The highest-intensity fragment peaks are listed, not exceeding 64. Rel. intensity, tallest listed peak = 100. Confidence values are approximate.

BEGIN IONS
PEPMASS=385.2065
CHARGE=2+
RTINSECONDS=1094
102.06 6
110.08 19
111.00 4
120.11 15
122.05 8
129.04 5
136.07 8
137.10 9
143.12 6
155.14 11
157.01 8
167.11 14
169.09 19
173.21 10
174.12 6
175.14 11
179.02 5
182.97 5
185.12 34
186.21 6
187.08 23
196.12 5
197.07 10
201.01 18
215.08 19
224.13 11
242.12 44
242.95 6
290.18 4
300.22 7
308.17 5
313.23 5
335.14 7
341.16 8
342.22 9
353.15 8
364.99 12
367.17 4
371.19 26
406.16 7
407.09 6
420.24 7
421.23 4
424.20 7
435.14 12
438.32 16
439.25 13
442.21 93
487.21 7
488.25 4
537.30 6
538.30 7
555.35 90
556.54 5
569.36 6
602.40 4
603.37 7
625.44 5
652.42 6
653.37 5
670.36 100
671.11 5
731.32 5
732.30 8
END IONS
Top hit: VDIAEGR(+10)
Confidence in the match: confident
Mods: a heavy SILAC label on R7; Monoisotopic mass: 768.4005 Da; Precursor error: -2.7 ppm; Matched intensity: 58%; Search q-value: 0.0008; Protein: Eukaryotic translation initiation factor 4H (EIF4H, Q15056); Protein's organism: Homo sapiens; Measured neutral mass: 768.398 Da; Order not fixed by the main ion series: none
Peak annotations: 167.11 (y1-18) | 185.12 (y1) | 187.08 (a2) | 197.07 (b2-18) | 215.08 (b2) | 224.13 (y2-18) | 242.12 (y2) | 300.22 (a3) | 353.15 (y3-18) | 371.19 (y3) | 424.20 (y4-18) | 442.21 (y4) | 537.30 (y5-18) | 538.30 (y5-17) | 555.35 (y5) | 556.54 (y5 M+1) | 652.42 (y6-18) | 670.36 (y6)

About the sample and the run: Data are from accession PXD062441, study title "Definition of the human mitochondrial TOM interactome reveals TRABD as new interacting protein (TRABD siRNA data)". Sample origin: Homo sapiens. SILAC-labelled HEK293 Flp-In T-REx cells, siRNA knockdown for 72 h, equal lysate amounts mixed, urea lysis, reduction/alkylation, tryptic in-solution digestion; Vanquish Neo UHPLC coupled to Orbitrap Ascend Tribrid. Conditions of this sample: strain: HEK293 Flp-In T-REx; material: whole cell lysate; medium: SILAC DMEM high glucose with 10% dialyzed FBS; time: 72 h after siRNA transfection; silac mix: TRABD siRNA versus non-targeting siRNA. The digestion used trypsin. Which instrument and fragmentation? Orbitrap Ascend and HCD. Fragment masses are of low resolution, good to about 0.5 m/z.